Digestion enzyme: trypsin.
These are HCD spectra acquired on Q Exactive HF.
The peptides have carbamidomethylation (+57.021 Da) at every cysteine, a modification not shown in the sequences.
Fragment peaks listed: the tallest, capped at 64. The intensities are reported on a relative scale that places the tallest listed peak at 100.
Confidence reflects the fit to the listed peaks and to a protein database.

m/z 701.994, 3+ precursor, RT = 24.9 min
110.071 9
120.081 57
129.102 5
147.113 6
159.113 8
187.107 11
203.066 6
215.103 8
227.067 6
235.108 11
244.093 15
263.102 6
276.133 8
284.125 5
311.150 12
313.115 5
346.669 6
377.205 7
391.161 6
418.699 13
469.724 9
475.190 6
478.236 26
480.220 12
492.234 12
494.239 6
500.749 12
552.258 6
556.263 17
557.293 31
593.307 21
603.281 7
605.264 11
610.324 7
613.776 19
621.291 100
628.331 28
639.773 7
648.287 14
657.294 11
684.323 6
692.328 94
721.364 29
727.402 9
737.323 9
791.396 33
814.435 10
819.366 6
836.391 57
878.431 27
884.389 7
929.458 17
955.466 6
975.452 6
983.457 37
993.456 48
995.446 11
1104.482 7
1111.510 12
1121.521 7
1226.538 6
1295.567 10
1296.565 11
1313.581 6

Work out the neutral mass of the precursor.
By the relation M = (m/z − 1.00728) × 3, M is 2102.960 Da.

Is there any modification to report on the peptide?
Yes. Present: oxidation on M15.

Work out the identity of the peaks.
147.11: y1 +K | 377.21: y3 +TE | 621.29: y5 +PM(ox) | 311.15: y5^2+ | 692.33: y6 +A | 346.67: y6^2+ | 791.40: y7 +V | 878.43: y8 +S | 993.46: y9 +D | 1121.52: y10 +Q | 215.10: b2 +VD | 480.22: b4 +QH | 593.31: b5 +L | 721.36: b6 +Q | 836.39: b7 +D | 418.70: b7^2+ | 983.46: b8 +F | 492.23: b8^2+ | 1111.51: b9 +Q | 556.26: b9^2+ | 1226.54: b10 +D | 613.78: b10^2+ | 1313.58: b11 +S | 657.29: b11^2+ | 129.10: y1-H2O | 557.29: y5-CH4SO | 603.28: y5-H2O | 628.33: y6-CH4SO | 727.40: y7-CH4SO | 814.44: y8-CH4SO | 929.46: y9-CH4SO | 975.45: y9-H2O | 1104.48: y10-NH3 | 552.26: y10-H2O^2+ | 819.37: b7-NH3 | 605.26: b10-NH3^2+ | 1295.57: b11-H2O | 648.29: b11-H2O^2+ | 187.11: a2 | 955.47: a8 | 203.07: int(DS) | 235.11: int(DF-CO) | 244.09: int(DQ) | 263.10: int(DF) | 276.13: int(FQ) | 391.16: int(QDF) | 475.19: int(PM(ox)TE) | 494.24: int(DQHL) | 110.07: imm(H) | 120.08: imm(F) | 1296.57: b11-H2O M+1

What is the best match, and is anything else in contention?
VDQHLQDFQDSVAPM(ox)TEK
Match confidence: 0.99

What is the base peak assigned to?
Ion: y5. m/z: 621.291. Corresponds to the last 5 residues (PMTEK), charge 1+.